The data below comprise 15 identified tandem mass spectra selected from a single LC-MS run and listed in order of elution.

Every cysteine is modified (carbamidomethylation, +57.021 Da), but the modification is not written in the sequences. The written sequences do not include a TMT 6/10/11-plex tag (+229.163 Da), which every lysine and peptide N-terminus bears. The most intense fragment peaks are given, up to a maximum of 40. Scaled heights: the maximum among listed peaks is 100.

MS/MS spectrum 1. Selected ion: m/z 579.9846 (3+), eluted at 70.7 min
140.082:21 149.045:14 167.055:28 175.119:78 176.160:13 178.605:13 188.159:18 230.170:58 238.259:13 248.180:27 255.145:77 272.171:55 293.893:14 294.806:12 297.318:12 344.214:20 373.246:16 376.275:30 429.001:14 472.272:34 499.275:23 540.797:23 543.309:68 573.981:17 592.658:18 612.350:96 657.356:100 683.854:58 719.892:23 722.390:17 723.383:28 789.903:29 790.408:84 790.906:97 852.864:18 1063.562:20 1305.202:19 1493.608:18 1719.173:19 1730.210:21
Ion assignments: 175.119 -> y(1), 272.171 -> y(2), 612.350 -> y(6), 540.797 -> y(10)++, 344.214 -> b(1), 472.272 -> b(2), 543.309 -> b(3), 657.356 -> b(4), 499.275 -> b(7)++, 683.854 -> b(11)++, 255.145 -> y(2)-NH3, 722.390 -> y(7)-H2O, 723.383 -> y(7)-NH3, 1063.562 -> y(10)-NH3, 573.981 -> prec-NH3+++, 230.170 -> cleaved tag
Best candidate: NQANPSRQPGSVPR via the M+1 peak
How sure: confident, 99%
Elemental formula: C69[13C]4H122N25[15N]O23 | Organism: Homo sapiens

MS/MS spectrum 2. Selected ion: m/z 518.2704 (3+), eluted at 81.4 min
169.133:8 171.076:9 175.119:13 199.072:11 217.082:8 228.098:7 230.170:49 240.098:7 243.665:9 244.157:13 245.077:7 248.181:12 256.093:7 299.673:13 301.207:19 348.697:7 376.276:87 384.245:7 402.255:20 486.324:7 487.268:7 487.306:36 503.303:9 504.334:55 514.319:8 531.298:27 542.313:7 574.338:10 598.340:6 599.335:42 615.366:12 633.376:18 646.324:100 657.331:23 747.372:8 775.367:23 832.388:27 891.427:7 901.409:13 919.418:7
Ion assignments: 376.276 -> y(1), 504.334 -> y(2), 633.376 -> y(3), 301.207 -> b(1), 402.255 -> b(2), 531.298 -> b(3), 646.324 -> b(4), 775.367 -> b(5), 832.388 -> b(6), 919.418 -> b(7), 486.324 -> y(2)-H2O, 487.306 -> y(2)-NH3, 244.157 -> y(2)-NH3++, 615.366 -> y(3)-H2O, 384.245 -> b(2)-H2O, 901.409 -> b(7)-H2O, 503.303 -> a(3), 747.372 -> a(5), 891.427 -> a(7), 199.072 -> internal SE-H2O, 217.082 -> internal SE, 245.077 -> internal ED, 230.170 -> cleaved tag
Best candidate: ATEDEGSEQK via the M+1 peak
How sure: confident, 99%
Elemental formula: C58[13C]8H108N14[15N]2O26 | Organism: Homo sapiens

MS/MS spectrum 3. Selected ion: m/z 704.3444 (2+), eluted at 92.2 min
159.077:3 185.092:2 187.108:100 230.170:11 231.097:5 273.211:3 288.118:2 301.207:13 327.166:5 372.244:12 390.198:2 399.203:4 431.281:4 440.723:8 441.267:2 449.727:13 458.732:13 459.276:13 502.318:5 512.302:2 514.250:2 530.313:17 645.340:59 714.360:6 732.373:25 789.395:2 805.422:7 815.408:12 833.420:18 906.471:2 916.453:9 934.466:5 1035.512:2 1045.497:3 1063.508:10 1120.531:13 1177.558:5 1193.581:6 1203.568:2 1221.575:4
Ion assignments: 187.108 -> y(2), 301.207 -> b(1), 372.244 -> b(2), 459.276 -> b(3), 530.313 -> b(4), 645.340 -> b(5), 732.373 -> b(6), 833.420 -> b(7), 934.466 -> b(8), 1063.508 -> b(9), 1120.531 -> b(10), 1221.575 -> b(11), 327.166 -> y(4)-H2O, 441.267 -> b(3)-H2O, 512.302 -> b(4)-H2O, 714.360 -> b(6)-H2O, 815.408 -> b(7)-H2O, 916.453 -> b(8)-H2O, 1045.497 -> b(9)-H2O, 1203.568 -> b(11)-H2O, 273.211 -> a(1), 431.281 -> a(3), 502.318 -> a(4), 805.422 -> a(7), 906.471 -> a(8), 1035.512 -> a(9), 1193.581 -> a(11), 159.077 -> internal AS, 231.097 -> internal TE, 288.118 -> internal TEG, 230.170 -> cleaved tag
Best candidate: AASADSTTEGTPA
How sure: confident, 99%
Elemental formula: C54[13C]4H95N14[15N]O25 | Organism: Homo sapiens

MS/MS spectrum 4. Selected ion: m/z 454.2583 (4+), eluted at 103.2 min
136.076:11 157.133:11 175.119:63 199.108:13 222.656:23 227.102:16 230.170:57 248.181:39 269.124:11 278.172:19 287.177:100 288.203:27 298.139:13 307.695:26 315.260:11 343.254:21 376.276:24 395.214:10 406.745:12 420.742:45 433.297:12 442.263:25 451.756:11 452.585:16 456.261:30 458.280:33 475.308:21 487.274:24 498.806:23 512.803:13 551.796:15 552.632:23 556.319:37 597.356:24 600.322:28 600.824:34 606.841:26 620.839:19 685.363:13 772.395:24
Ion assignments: 175.119 -> y(1), 288.203 -> y(2), 222.656 -> y(3)++, 287.177 -> y(4)++, 395.214 -> y(6)++, 451.756 -> y(7)++, 487.274 -> y(8)++, 551.796 -> y(9)++, 600.322 -> y(10)++, 452.585 -> y(11)+++, 343.254 -> b(1), 458.280 -> b(2), 307.695 -> b(3)++, 420.742 -> b(5)++, 456.261 -> b(6)++, 512.803 -> b(7)++, 556.319 -> b(8)++, 620.839 -> b(9)++, 685.363 -> b(10)++, 278.172 -> y(4)-H2O++, 772.395 -> y(6)-NH3, 597.356 -> b(3)-NH3, 315.260 -> a(1), 199.108 -> internal PE-CO, 227.102 -> internal PE, 298.139 -> internal PEA, 230.170 -> cleaved tag, 600.824 -> y(10)++ iso1
Best candidate: IDRPEAISEERLR via the M+1 peak
How sure: confident, 99%
Elemental formula: C74[13C]4H134N23[15N]O25 | Organism: Homo sapiens

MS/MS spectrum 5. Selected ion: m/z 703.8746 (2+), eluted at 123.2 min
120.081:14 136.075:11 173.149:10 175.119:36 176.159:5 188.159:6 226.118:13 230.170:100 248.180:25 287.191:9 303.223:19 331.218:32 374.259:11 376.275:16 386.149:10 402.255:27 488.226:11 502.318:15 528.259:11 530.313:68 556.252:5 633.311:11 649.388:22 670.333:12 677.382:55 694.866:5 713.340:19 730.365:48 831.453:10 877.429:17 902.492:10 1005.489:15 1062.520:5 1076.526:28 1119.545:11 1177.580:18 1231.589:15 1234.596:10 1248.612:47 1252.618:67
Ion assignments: 175.119 -> y(1), 633.311 -> y(6), 730.365 -> y(7), 877.429 -> y(8), 1005.489 -> y(9), 1076.526 -> y(10), 331.218 -> b(1), 402.255 -> b(2), 530.313 -> b(3), 677.382 -> b(4), 831.453 -> b(6), 902.492 -> b(7), 1062.520 -> b(8), 1119.545 -> b(9), 488.226 -> y(4)-NH3, 713.340 -> y(7)-NH3, 303.223 -> a(1), 374.259 -> a(2), 502.318 -> a(3), 649.388 -> a(4), 694.866 -> prec-H2O++, 226.118 -> internal PGA, 386.149 -> internal PGAC, 556.252 -> internal PGACGL, 120.081 -> imm F, 230.170 -> cleaved tag
Best candidate: TAQFPGACGLR
How sure: confident, 99%
Elemental formula: C58[13C]4H100N17[15N]O17S | Organism: Homo sapiens

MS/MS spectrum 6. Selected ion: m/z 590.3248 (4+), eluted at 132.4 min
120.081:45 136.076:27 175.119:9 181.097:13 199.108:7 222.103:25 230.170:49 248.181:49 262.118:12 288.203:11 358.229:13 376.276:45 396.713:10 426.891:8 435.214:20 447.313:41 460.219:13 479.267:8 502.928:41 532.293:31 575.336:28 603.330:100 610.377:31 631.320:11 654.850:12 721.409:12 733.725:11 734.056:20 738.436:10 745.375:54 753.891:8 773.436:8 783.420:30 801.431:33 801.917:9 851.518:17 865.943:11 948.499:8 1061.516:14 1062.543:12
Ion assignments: 376.276 -> y(1), 447.313 -> y(2), 610.377 -> y(3), 738.436 -> y(4), 851.518 -> y(5), 358.229 -> b(2), 396.713 -> b(5)++, 426.891 -> b(9)+++, 753.891 -> b(11)++, 502.928 -> b(11)+++, 721.409 -> y(4)-NH3, 631.320 -> b(9)-NH3++, 745.375 -> b(11)-NH3++, 801.431 -> b(12)-H2O++, 801.917 -> b(12)-NH3++, 865.943 -> b(13)-NH3++, 136.076 -> imm Y, 230.170 -> cleaved tag
Best candidate: GAYRDCLGRLDLQYAK via the M+1 peak
How sure: confident, 99%
Elemental formula: C98[13C]8H171N27[15N]2O29S | Organism: Homo sapiens

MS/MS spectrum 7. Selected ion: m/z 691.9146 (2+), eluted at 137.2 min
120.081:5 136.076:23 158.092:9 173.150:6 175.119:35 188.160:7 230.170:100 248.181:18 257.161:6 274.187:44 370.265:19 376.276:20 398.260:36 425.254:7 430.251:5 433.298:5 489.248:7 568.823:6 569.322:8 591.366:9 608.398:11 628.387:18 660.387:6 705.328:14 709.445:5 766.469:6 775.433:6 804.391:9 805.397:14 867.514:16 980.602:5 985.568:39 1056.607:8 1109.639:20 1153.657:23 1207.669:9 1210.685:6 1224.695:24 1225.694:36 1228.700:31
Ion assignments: 175.119 -> y(1), 274.187 -> y(2), 775.433 -> y(7), 985.568 -> y(9), 1056.607 -> y(10), 398.260 -> b(2), 608.398 -> b(4), 709.445 -> b(5), 766.469 -> b(6), 867.514 -> b(7), 980.602 -> b(8), 1109.639 -> b(9), 158.092 -> y(1)-NH3, 257.161 -> y(2)-NH3, 370.265 -> a(2), 230.170 -> cleaved tag
Best candidate: PAPLTGTLEVR
How sure: confident, 99%
Elemental formula: C59[13C]4H108N15[15N]O18 | Organism: Homo sapiens

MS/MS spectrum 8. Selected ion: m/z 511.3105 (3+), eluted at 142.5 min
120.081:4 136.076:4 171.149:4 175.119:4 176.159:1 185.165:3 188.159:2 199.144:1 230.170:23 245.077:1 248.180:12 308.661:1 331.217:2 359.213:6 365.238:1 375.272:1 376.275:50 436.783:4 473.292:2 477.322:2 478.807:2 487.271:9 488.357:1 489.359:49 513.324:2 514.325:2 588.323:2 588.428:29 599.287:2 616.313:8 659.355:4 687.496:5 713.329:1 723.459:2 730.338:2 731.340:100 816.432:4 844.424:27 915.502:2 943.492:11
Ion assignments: 376.275 -> y(1), 489.359 -> y(2), 588.428 -> y(3), 687.496 -> y(4), 359.213 -> b(1), 487.271 -> b(2), 616.313 -> b(3), 731.340 -> b(4), 844.424 -> b(5), 943.492 -> b(6), 599.287 -> b(3)-NH3, 713.329 -> b(4)-H2O, 331.217 -> a(1), 588.323 -> a(3), 816.432 -> a(5), 915.502 -> a(6), 171.149 -> internal VV-CO, 199.144 -> internal VV, 245.077 -> internal ED, 230.170 -> cleaved tag
Best candidate: EQEDIVVLK via the M+1 peak
How sure: confident, 99%
Elemental formula: C63[13C]8H121N13[15N]2O21 | Organism: Homo sapiens

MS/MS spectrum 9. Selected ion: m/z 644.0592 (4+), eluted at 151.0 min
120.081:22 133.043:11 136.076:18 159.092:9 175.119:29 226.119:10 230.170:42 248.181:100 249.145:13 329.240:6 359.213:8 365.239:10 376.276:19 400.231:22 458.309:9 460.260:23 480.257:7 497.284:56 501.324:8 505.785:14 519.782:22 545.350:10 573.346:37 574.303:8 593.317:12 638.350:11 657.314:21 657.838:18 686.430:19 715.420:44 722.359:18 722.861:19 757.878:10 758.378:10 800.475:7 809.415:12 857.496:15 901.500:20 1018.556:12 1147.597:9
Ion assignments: 175.119 -> y(1), 400.231 -> y(3), 497.284 -> y(4), 249.145 -> y(4)++, 657.314 -> y(5), 329.240 -> b(1), 501.324 -> b(3), 715.420 -> b(5), 901.500 -> b(6), 519.782 -> b(7)++, 593.317 -> b(8)++, 657.838 -> b(9)++, 722.359 -> b(10)++, 757.878 -> b(11)++, 480.257 -> y(4)-NH3, 226.119 -> internal PQ, 120.081 -> imm F, 133.043 -> imm C(cam), 159.092 -> imm W, 230.170 -> cleaved tag, 722.861 -> b(10)++ iso1, 758.378 -> b(11)++ iso1
Best candidate: VTAVDWHFEEAVDGECPPQR via the M+2 peak
How sure: confident, 99%
Elemental formula: C110[13C]4H168N29[15N]O36S | Organism: Homo sapiens

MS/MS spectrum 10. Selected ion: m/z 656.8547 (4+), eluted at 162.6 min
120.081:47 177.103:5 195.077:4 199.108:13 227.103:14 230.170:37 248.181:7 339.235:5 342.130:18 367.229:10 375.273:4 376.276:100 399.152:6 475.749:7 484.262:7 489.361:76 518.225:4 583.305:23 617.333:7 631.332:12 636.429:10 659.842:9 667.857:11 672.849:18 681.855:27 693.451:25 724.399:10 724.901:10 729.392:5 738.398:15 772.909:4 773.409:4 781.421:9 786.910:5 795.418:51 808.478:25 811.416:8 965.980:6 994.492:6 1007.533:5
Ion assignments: 376.276 -> y(1), 489.361 -> y(2), 636.429 -> y(3), 693.451 -> y(4), 808.478 -> y(5), 367.229 -> b(1), 583.305 -> b(3), 811.416 -> b(5), 484.262 -> b(6)++, 631.332 -> b(8)++, 681.855 -> b(9)++, 738.398 -> b(10)++, 795.418 -> b(11)++, 965.980 -> b(14)++, 994.492 -> b(15)++, 475.749 -> b(6)-NH3++, 672.849 -> b(9)-H2O++, 729.392 -> b(10)-H2O++, 786.910 -> b(11)-NH3++, 339.235 -> a(1), 199.108 -> internal PE-CO, 227.103 -> internal PE, 342.130 -> internal PED, 399.152 -> internal PEDG, 120.081 -> imm F, 230.170 -> cleaved tag
Best candidate: HTDLDRFFTINPEDGFIK via the M+1 peak
How sure: confident, 99%
Elemental formula: C115[13C]8H185N27[15N]2O34 | Organism: Homo sapiens

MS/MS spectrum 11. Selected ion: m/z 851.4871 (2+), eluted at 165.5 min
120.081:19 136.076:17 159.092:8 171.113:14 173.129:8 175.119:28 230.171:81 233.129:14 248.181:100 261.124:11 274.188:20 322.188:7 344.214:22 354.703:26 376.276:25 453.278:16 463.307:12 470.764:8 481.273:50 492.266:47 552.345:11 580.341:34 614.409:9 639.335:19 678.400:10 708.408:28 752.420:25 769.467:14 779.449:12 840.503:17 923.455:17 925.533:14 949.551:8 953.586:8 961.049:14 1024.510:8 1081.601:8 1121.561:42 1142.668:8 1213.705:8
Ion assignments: 376.276 -> y(1), 463.307 -> y(2), 678.400 -> y(4), 779.449 -> y(5), 949.551 -> y(7), 492.266 -> b(2), 639.335 -> b(3), 752.420 -> b(4), 120.081 -> imm F, 230.171 -> cleaved tag
Best candidate: FDFLVATSQSK via the M+1 peak
How sure: confident, 99%
Elemental formula: C73[13C]8H127N15[15N]2O22 | Organism: Homo sapiens

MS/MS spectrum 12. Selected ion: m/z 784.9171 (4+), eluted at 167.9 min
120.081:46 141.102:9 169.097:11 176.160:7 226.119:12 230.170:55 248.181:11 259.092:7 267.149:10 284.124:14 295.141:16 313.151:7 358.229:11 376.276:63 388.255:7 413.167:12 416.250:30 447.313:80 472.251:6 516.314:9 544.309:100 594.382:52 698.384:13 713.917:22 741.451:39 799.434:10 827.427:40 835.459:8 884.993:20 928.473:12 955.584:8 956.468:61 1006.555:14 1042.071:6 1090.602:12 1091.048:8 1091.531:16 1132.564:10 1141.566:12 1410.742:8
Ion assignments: 376.276 -> y(1), 447.313 -> y(2), 594.382 -> y(3), 741.451 -> y(4), 955.584 -> y(6), 713.917 -> y(10)++, 835.459 -> y(12)++, 884.993 -> y(13)++, 1006.555 -> y(16)++, 1042.071 -> y(17)++, 1090.602 -> y(18)++, 416.250 -> b(1), 544.309 -> b(2), 698.384 -> b(4), 827.427 -> b(5), 956.468 -> b(6), 1091.048 -> b(18)++, 1141.566 -> b(19)++, 1132.564 -> b(19)-H2O++, 388.255 -> a(1), 516.314 -> a(2), 799.434 -> a(5), 928.473 -> a(6), 141.102 -> internal PA-CO, 169.097 -> internal PA, 226.119 -> internal QP, 259.092 -> internal EE, 284.124 -> internal PGE, 313.151 -> internal PAGS, 413.167 -> internal PGEE, 472.251 -> internal DSRL, 120.081 -> imm F, 230.170 -> cleaved tag
Best candidate: WQPGEEPAGSVVQDSRLDTIFFAK via the M+1 peak
How sure: confident, 99%
Elemental formula: C137[13C]8H221N33[15N]2O42 | Organism: Homo sapiens

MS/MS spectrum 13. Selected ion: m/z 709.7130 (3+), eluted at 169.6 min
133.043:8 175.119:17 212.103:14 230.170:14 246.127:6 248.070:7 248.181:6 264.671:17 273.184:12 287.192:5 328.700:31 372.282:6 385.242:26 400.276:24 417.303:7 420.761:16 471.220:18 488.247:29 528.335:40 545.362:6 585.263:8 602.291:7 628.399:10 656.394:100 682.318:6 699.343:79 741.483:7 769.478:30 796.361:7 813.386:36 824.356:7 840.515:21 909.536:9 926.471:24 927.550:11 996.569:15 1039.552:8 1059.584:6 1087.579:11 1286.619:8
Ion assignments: 175.119 -> y(1), 488.247 -> y(4), 602.291 -> y(5), 699.343 -> y(6), 813.386 -> y(7), 926.471 -> y(8), 1039.552 -> y(9), 1286.619 -> y(11), 287.192 -> b(1), 400.276 -> b(2), 528.335 -> b(3), 656.394 -> b(4), 769.478 -> b(5), 840.515 -> b(6), 927.550 -> b(7), 1087.579 -> b(8), 471.220 -> y(4)-NH3, 585.263 -> y(5)-NH3, 682.318 -> y(6)-NH3, 796.361 -> y(7)-NH3, 909.536 -> b(7)-H2O, 372.282 -> a(2), 628.399 -> a(4), 741.483 -> a(5), 1059.584 -> a(8), 212.103 -> internal NP, 248.070 -> internal SC, 133.043 -> imm C(cam), 230.170 -> cleaved tag
Best candidate: GLQQLASCLLNPNPSER via the M+1 peak
How sure: confident, 99%
Elemental formula: C87[13C]4H153N26[15N]O29S | Organism: Homo sapiens

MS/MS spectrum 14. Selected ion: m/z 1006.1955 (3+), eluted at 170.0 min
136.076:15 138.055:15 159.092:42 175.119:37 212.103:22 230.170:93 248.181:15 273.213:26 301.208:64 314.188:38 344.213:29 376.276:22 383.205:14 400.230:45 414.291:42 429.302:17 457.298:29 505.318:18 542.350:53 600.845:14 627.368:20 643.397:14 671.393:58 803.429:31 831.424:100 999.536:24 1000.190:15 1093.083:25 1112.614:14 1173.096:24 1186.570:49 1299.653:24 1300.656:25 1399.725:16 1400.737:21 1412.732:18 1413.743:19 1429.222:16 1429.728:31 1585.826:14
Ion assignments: 175.119 -> y(1), 400.230 -> y(3), 627.368 -> y(5), 314.188 -> y(5)++, 600.845 -> y(10)++, 301.208 -> b(1), 414.291 -> b(2), 542.350 -> b(3), 671.393 -> b(4), 831.424 -> b(5), 1186.570 -> b(9), 1299.653 -> b(10), 1412.732 -> b(11), 383.205 -> y(3)-NH3, 1112.614 -> y(9)-NH3, 1399.725 -> y(12)-NH3, 1585.826 -> y(13)-NH3, 273.213 -> a(1), 643.397 -> a(4), 803.429 -> a(5), 212.103 -> internal PN, 159.092 -> imm W, 230.170 -> cleaved tag, 1300.656 -> b(10) iso1, 1400.737 -> y(12)-NH3 iso1, 1413.743 -> b(11) iso1
Best candidate: ALQECPNSGILWSEAIFLEARPQR via the M+2 peak
How sure: confident, 99%
Elemental formula: C131[13C]4H213N36[15N]O39S | Organism: Homo sapiens

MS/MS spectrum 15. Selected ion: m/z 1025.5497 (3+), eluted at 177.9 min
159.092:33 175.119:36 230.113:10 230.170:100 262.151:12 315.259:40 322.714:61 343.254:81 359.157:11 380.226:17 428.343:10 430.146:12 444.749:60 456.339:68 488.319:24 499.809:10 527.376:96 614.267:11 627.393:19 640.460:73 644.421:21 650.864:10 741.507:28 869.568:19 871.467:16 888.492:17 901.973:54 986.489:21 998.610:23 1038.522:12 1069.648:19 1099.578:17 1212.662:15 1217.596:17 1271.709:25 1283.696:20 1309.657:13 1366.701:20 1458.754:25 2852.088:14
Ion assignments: 175.119 -> y(1), 262.151 -> y(2), 488.319 -> y(4), 644.421 -> y(5), 322.714 -> y(5)++, 380.226 -> y(6)++, 888.492 -> y(7), 444.749 -> y(7)++, 650.864 -> y(11)++, 901.973 -> y(15)++, 1038.522 -> y(18)++, 1217.596 -> y(21)++, 1309.657 -> y(23)++, 343.254 -> b(1), 456.339 -> b(2), 527.376 -> b(3), 640.460 -> b(4), 741.507 -> b(5), 869.568 -> b(6), 998.610 -> b(7), 1069.648 -> b(8), 1271.709 -> b(10), 627.393 -> y(5)-NH3, 871.467 -> y(7)-NH3, 986.489 -> y(8)-NH3, 1099.578 -> y(9)-NH3, 1212.662 -> y(10)-NH3, 1283.696 -> y(11)-NH3, 315.259 -> a(1), 428.343 -> a(2), 230.113 -> internal TQ, 359.157 -> internal TQE, 159.092 -> imm W, 230.170 -> cleaved tag
Best candidate: LLAITQEASDTSWQALIDEDRLLSR via the M+1 peak
How sure: confident, 99%
Elemental formula: C131[13C]4H222N35[15N]O45 | Organism: Homo sapiens

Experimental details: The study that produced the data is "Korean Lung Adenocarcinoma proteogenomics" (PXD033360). Organism(s): Homo sapiens. Experimental condition: material: lung tissue; clinical group: never-smoker lung adenocarcinoma without EGFR or ALK alteration; extract: tryptic peptides, high-pH reversed-phase fraction, global proteome; fraction: 24. Cleaved with trypsin. Instrument: Q Exactive; fragmentation: HCD.